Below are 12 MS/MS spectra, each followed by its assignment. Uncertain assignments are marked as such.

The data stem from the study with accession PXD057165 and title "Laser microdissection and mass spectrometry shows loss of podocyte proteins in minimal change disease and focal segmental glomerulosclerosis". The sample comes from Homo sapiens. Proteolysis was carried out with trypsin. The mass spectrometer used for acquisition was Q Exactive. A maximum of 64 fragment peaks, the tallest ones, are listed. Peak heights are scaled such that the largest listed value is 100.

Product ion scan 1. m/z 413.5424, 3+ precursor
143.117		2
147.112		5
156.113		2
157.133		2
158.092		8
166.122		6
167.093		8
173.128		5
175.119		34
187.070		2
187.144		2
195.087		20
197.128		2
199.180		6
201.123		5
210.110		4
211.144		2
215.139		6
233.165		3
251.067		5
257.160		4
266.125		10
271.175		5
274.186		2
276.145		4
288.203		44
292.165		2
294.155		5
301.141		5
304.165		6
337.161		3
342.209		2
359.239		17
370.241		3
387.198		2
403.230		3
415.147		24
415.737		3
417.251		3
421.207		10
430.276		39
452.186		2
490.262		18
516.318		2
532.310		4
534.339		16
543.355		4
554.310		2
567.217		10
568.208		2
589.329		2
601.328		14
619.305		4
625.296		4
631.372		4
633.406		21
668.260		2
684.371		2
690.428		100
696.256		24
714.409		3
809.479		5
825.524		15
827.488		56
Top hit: (+57.02)-AHADDELAALR
Estimated confidence: weak, 40%
Other possibilities: AH(+57.02)ADDELAALR (very weak, 30%)
Localization is not certain.
Matched peaks under the best match:
| m/z | ion |
|---|---|
| 158.092 | y1-NH3 |
| 175.119 | y1 |
| 266.125 | b2 |
| 271.175 | y2-NH3 |
| 288.203 | y2 |
| 337.161 | b3 |
| 342.209 | y3-NH3 |
| 359.239 | y3 |
| 430.276 | y4 |
| 452.186 | b4 |
| 543.355 | y5 |
| 567.217 | b5 |
| 668.260 | a6 |
| 696.256 | b6 |

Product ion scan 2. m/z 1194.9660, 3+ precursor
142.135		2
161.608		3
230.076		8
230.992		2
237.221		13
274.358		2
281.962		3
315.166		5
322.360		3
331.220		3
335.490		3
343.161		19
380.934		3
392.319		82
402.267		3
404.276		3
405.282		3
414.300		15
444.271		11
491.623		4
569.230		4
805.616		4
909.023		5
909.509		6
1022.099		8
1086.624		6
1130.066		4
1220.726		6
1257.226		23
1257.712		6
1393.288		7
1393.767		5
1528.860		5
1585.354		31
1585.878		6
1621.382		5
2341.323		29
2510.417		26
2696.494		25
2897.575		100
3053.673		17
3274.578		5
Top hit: no peptide assigned

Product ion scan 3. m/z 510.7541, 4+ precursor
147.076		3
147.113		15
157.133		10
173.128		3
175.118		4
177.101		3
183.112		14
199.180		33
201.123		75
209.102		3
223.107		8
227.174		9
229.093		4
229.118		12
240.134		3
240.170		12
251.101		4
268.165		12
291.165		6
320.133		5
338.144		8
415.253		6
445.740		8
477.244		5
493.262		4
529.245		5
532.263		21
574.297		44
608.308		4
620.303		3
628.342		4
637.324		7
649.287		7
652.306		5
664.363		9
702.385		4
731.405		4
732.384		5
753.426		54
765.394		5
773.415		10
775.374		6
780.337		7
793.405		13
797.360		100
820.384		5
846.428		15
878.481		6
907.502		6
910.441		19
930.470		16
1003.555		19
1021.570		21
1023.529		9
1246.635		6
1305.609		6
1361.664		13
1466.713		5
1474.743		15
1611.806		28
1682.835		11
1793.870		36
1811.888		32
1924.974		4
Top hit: DLEAHIDSANKN(+0.98)RDEAIK
Estimated confidence: strong, 85%
Other possibilities: none
Mods: deamidation on N12 | Monoisotopic mass: 2038.9920 Da | Precursor error: -2.3 ppm | Cleavages seen: 10 of 17 | Source protein: Myosin-9 (MYH9, P35579) | Protein positions: 1621-1638
Matched peaks:
| m/z | ion |
|---|---|
| 147.113 | y1 |
| 201.123 | a2 |
| 229.118 | b2 |
| 320.133 | internal EAH-H2O |
| 338.144 | internal EAH |
| 731.405 | y6 |
| 846.428 | y7 |
| 1246.635 | y11 |
| 1361.664 | y12 |
| 1474.743 | y13 |
| 1611.806 | y14 |
| 1682.835 | y15 |
| 1793.870 | y16-H2O |
| 1811.888 | y16 |
| 1924.974 | y17 |

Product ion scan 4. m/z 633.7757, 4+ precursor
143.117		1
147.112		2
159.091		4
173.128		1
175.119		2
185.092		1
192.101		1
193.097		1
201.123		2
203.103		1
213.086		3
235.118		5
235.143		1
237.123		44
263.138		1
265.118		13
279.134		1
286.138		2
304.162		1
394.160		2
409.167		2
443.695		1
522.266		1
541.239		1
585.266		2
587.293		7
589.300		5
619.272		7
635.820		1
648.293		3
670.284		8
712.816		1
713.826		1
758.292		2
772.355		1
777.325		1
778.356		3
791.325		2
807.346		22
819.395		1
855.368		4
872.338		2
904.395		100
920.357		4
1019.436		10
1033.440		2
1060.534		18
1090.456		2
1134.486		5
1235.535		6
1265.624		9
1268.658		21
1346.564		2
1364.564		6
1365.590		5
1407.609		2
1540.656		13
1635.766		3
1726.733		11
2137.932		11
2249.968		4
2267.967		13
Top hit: TYETTLEK(+14.02)C(+57.02)C(+57.02)AAADPHEC(+57.02)YAK
Estimated confidence: very weak, 25%
Other possibilities: TYETTLE(+14.02)KC(+57.02)C(+57.02)AAADPHEC(+57.02)YAK (very weak, 5%)
Localization is not certain.
Matched peaks under the best match:
| m/z | ion |
|---|---|
| 147.112 | y1 |
| 185.092 | internal DP-CO |
| 201.123 | y2-NH3 |
| 203.103 | internal TT |
| 213.086 | internal DP |
| 235.118 | internal PH |
| 237.123 | a2 |
| 265.118 | b2 |
| 394.160 | b3 |
| 443.695 | y7-H2O^2 |
| 541.239 | y4 |
| 670.284 | y5 |
| 712.816 | b12-H2O^2 |
| 758.292 | internal PHEC(+57.02)YA |
| 807.346 | y6 |
| 904.395 | y7 |
| 1090.456 | y9 |
| 1134.486 | y19^2 |
| 2249.968 | y19-H2O |
| 2267.967 | y19 |

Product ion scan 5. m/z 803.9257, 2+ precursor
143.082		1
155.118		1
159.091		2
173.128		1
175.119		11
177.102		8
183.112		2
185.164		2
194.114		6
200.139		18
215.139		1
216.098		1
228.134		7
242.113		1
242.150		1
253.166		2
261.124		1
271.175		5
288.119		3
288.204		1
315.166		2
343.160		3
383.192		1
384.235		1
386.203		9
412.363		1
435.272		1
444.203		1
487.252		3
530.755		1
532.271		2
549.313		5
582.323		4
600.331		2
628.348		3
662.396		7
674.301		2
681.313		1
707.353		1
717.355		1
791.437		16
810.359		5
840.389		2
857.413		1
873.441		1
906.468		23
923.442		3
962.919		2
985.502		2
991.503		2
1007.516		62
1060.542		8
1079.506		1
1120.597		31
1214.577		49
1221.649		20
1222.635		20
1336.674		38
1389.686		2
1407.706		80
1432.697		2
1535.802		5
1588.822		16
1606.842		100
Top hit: AKADTLTDEINFLR
Estimated confidence: very strong, 99%
Other possibilities: none
Mods: none | Monoisotopic mass: 1605.8362 Da | Precursor error: +0.4 ppm | Cleavages seen: 13 of 13
Matched peaks:
| m/z | ion |
|---|---|
| 175.119 | y1 |
| 183.112 | b2-NH3 |
| 200.139 | b2 |
| 215.139 | internal TL |
| 228.134 | internal IN |
| 253.166 | b3-H2O |
| 271.175 | b3 |
| 288.119 | internal ADT |
| 288.204 | y2 |
| 315.166 | internal KAD |
| 386.203 | b4 |
| 435.272 | y3 |
| 487.252 | b5 |
| 549.313 | y4 |
| 582.323 | b6-H2O |
| 600.331 | b6 |
| 662.396 | y5 |
| 791.437 | y6 |
| 906.468 | y7 |
| 1007.516 | y8 |
| 1120.597 | y9 |
| 1221.649 | y10 |
| 1336.674 | y11 |
| 1389.686 | y12-H2O |
| 1407.706 | y12 |
| 1535.802 | y13 |
| 1606.842 | prec |

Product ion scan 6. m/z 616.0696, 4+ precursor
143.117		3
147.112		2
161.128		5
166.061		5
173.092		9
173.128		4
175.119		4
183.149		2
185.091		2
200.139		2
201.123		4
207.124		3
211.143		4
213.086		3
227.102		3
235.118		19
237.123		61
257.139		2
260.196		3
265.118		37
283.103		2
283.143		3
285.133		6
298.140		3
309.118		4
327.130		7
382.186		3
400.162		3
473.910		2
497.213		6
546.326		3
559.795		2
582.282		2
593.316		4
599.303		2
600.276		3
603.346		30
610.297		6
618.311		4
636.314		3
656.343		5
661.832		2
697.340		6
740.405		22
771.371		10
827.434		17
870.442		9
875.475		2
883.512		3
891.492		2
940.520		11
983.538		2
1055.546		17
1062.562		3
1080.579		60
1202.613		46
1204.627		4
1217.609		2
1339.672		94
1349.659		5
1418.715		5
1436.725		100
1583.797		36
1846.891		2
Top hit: unidentified

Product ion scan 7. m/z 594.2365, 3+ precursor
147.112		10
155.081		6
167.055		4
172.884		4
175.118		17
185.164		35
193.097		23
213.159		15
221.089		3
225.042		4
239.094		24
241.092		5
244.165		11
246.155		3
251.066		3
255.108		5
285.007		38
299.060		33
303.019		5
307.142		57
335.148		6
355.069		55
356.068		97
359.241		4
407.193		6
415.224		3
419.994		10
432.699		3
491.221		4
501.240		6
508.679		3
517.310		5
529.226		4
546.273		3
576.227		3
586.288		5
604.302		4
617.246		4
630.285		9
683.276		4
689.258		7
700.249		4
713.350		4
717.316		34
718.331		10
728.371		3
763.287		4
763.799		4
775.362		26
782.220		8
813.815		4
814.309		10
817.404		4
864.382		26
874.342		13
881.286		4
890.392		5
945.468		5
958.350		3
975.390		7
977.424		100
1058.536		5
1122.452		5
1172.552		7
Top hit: GPTC(+57.02)NEFTGQC(+57.02)H(+57.02)C(+57.02)R
Estimated confidence: weak, 40%
Other possibilities: none
Matched peaks:
| m/z | ion |
|---|---|
| 155.081 | b2 |
| 175.118 | y1 |
| 335.148 | y2 |
| 529.226 | y3 |
| 617.246 | y9-H2O^2 |
| 683.276 | y10^2 |
| 689.258 | y4 |
| 763.287 | y11^2 |
| 813.815 | y12^2 |
| 874.342 | y6 |
| 958.350 | y7-NH3 |
| 975.390 | y7 |
| 1122.452 | y8 |

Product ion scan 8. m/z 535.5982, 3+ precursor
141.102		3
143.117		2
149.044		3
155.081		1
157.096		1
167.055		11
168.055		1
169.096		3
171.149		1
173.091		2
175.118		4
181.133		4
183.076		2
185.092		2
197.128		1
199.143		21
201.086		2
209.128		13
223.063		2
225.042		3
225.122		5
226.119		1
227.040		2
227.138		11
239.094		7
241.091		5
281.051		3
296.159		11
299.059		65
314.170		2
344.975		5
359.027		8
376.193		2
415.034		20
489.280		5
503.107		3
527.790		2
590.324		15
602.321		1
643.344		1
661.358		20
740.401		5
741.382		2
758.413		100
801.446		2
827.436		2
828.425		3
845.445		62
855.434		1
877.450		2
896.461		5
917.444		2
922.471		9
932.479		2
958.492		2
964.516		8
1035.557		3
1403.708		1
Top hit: (+57.02)-KGPQGYGFNLHSDK
Estimated confidence: very weak, 15%
Other possibilities: K(+57.02)GPQGYGFNLHSDK (very weak, 15%)
Localization is not certain.
Matched peaks under the best match:
| m/z | ion |
|---|---|
| 226.119 | b2-NH3 |
| 917.444 | y8 |

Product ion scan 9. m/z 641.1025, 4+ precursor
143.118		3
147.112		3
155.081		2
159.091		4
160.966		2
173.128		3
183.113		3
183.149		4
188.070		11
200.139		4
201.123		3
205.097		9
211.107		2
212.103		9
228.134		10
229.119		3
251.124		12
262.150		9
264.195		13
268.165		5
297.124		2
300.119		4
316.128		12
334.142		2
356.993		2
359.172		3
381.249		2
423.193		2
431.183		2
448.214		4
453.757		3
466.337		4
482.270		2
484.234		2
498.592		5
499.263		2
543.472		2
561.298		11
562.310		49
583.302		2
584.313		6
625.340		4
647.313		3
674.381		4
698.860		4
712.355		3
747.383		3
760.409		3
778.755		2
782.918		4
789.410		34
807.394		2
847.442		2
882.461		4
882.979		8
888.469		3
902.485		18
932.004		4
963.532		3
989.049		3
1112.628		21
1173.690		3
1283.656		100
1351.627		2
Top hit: unassigned

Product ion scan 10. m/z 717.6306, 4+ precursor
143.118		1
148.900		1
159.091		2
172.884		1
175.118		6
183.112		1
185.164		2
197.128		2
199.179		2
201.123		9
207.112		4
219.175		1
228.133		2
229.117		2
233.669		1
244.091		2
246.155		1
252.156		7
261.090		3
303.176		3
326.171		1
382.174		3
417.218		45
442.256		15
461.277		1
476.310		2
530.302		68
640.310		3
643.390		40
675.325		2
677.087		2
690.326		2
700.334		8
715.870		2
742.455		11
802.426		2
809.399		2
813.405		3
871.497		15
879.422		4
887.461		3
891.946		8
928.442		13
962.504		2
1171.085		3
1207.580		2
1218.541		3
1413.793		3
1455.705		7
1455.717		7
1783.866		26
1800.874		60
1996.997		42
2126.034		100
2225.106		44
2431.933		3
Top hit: YAFLLH(+57.02)GYQPAHPTFPVEVLINAGR
Estimated confidence: very weak, 20%
Other possibilities: YAFLLHGYQPAH(+57.02)PTFPVEVLINAGR (very weak, 15%)
Localization is not certain.
Matched peaks under the best match:
| m/z | ion |
|---|---|
| 175.118 | y1 |
| 197.128 | internal PV |
| 201.123 | internal VE-CO |
| 207.112 | a2 |
| 228.133 | internal IN |
| 229.117 | internal VE |
| 303.176 | y3 |
| 326.171 | internal PVE |
| 382.174 | b3 |
| 417.218 | y4 |
| 530.302 | y5 |
| 643.390 | y6 |
| 742.455 | y7 |
| 802.426 | b6 |
| 871.497 | y8 |
| 891.946 | b15-H2O^2 |
| 1455.717 | b12 |
| 1783.866 | b15-NH3 |
| 1800.874 | b15 |
| 1996.997 | b17 |
| 2126.034 | b18 |
| 2225.106 | b19 |

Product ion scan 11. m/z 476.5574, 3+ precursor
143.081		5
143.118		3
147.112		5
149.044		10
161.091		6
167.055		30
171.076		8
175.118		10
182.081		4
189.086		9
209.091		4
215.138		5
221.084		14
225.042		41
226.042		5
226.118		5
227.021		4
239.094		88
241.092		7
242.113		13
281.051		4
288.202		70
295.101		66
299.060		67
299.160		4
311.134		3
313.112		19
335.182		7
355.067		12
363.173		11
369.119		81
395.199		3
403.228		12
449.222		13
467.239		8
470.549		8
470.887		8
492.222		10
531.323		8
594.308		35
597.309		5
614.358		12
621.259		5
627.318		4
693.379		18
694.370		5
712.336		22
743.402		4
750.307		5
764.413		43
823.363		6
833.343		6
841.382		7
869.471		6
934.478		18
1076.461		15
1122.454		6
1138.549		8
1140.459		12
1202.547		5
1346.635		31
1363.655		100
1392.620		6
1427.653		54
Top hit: KN(-17.03)HEEEM(+15.99)KDLR
Estimated confidence: moderate, 75%
Other possibilities: none
Matched peaks:
| m/z | ion |
|---|---|
| 175.118 | y1 |
| 209.091 | b2-NH3 |
| 226.118 | b2 |
| 288.202 | y2 |
| 311.134 | b5^2 |
| 335.182 | a3 |
| 363.173 | b3 |
| 395.199 | y6-H2O^2 |
| 403.228 | y3 |
| 470.549 | prec-H2O^3 |
| 470.887 | prec-H2O^3 isotope |
| 492.222 | b4 |
| 531.323 | y4 |
| 614.358 | y5-CH4SO |
| 621.259 | b5 |
| 743.402 | y6-CH4SO |
| 750.307 | b6 |
| 833.343 | b7-CH4SO |
| 1076.461 | b9-CH4SO |
| 1122.454 | b9-H2O |
| 1138.549 | y9-CH4SO |
| 1140.459 | b9 |
| 1202.547 | y9 |
| 1427.653 | prec |

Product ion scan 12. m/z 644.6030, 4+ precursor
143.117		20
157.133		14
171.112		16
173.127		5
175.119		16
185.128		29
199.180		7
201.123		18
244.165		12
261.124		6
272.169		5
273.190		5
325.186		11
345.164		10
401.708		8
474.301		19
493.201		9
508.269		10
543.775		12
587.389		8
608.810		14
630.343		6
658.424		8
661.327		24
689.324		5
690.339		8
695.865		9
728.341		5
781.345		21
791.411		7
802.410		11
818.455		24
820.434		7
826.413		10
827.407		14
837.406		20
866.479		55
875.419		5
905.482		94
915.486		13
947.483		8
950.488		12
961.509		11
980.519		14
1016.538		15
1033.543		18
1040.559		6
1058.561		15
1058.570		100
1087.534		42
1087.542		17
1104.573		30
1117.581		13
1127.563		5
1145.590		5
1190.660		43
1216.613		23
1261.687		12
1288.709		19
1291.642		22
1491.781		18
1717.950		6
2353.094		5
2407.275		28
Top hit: M(+15.99)WLEILLTSVLGFAIYWFISR with an M+1 precursor
Estimated confidence: weak, 40%
Other possibilities: none
Matched peaks:
| m/z | ion |
|---|---|
| 175.119 | y1 |
| 630.343 | y10^2 |
| 661.327 | a5 |
| 689.324 | b5 |
| 802.410 | b6 |
| 915.486 | b7 |
| 1016.538 | b8 |